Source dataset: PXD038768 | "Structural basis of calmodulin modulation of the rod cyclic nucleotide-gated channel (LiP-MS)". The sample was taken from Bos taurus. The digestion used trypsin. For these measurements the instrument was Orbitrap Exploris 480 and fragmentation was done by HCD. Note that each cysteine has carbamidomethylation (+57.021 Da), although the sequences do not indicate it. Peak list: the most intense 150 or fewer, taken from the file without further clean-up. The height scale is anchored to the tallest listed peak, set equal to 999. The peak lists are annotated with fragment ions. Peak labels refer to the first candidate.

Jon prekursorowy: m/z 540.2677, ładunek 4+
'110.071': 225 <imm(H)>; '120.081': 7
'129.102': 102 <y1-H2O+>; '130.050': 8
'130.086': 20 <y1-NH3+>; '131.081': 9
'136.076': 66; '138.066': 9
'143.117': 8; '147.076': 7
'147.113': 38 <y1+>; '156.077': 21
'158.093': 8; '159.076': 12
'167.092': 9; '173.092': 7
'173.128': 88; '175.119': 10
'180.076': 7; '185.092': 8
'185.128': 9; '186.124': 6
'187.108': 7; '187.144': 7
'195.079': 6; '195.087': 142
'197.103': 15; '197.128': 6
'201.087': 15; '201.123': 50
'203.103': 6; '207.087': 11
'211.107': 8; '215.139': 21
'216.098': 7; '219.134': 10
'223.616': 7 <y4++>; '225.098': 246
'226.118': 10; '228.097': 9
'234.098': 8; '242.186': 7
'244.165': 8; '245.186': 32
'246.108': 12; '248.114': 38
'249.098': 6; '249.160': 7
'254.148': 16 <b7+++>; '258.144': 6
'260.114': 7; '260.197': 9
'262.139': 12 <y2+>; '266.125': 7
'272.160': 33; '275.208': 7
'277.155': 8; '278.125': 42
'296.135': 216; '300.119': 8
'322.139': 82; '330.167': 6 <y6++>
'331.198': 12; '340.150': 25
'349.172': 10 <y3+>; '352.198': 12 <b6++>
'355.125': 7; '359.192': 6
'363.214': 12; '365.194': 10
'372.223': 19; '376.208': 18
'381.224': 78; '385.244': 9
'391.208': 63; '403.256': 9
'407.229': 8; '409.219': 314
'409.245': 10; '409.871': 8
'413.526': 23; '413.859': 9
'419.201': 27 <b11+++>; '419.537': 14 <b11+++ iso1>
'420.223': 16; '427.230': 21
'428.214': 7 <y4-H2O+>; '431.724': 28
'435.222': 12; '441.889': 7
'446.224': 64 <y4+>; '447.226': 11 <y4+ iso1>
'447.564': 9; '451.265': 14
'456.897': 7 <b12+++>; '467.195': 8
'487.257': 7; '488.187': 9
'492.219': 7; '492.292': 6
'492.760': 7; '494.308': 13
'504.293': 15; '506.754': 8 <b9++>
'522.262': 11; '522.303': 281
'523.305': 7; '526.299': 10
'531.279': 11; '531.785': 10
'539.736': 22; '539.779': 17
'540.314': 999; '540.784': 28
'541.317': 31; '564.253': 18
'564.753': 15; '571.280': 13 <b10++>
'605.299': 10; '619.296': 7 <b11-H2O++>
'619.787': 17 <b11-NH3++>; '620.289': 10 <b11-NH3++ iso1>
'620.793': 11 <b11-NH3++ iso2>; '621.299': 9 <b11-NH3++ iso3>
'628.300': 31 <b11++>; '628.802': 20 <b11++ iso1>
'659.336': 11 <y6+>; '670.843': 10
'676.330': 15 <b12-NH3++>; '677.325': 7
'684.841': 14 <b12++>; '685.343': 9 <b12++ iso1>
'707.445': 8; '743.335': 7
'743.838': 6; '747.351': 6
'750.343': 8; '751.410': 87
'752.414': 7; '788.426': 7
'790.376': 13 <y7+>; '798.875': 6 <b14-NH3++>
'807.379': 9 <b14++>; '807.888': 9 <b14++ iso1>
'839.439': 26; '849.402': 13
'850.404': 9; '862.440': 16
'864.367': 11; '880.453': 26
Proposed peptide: KPRPHSGDHENLMNVPSDK
Match confidence: 99%
Chemical formula: C90H144N30O30S; Monoisotopic mass: 2157.0385 Da; Bond coverage: 12 of 18; Protein match: Phosphoprotein membrane anchor with glycosphingolipid microdomains 1 (PAG1, F1MQC1); Residues: 45-63; Protein's organism: Bos taurus; Measured neutral mass: 2157.042 Da